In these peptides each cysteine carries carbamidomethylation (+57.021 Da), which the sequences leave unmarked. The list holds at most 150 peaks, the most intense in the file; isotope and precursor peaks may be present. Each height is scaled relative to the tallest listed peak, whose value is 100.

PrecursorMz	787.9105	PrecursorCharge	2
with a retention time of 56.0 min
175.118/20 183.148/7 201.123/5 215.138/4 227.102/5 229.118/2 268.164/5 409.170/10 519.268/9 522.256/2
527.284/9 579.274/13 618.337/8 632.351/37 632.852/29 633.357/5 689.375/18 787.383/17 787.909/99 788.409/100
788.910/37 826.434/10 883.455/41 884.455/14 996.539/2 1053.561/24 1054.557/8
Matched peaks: 175.118 = y1 +R | 519.268 = y4 +LCA | 618.337 = y5 +V | 689.375 = y6 +A | 826.434 = y7 +H | 883.455 = y8 +G | 996.539 = y9 +L | 1053.561 = y10 +G | 527.284 = y10++ | 632.351 = y12++ +PL | 409.170 = b4 | 522.256 = b5 +L | 579.274 = b6 +G | 787.909 = parent++ | 227.102 = int EP | 268.164 = int PLG | 632.852 = y12++ iso1 | 633.357 = y12++ iso2 | 788.409 = parent++ iso1 | 788.910 = parent++ iso2 | 884.455 = y8 iso1 | 1054.557 = y10 iso1
Putative peptide: [-17.0265]-QAEPLGLGHAVLCAR (99%)
Calculated monoisotopic mass: 1573.8035 Da; Explained intensity: 94%; Bond coverage: 10 of 14; Precursor neutral mass: 1573.806 Da

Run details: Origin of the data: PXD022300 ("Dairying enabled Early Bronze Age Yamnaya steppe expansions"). Sample conditions: organism: Homo sapiens; material: dental calculus (ancient). Proteolysis was carried out with trypsin. The instrument in this experiment was Q Exactive HF.